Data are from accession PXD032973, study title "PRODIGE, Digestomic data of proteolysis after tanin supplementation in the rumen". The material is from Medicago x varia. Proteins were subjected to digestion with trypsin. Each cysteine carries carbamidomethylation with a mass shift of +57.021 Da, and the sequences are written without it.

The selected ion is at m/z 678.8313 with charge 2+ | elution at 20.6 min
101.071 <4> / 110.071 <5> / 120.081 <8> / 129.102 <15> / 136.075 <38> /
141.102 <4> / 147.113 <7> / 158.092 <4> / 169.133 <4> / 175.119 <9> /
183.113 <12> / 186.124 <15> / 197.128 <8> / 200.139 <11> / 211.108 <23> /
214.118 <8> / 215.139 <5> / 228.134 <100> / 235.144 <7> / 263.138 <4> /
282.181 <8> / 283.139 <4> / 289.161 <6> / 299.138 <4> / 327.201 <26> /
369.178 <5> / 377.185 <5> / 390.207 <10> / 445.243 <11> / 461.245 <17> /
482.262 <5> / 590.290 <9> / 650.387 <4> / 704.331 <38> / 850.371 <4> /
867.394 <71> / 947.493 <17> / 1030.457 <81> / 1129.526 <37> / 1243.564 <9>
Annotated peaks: nothing assigned
Assignment: unidentified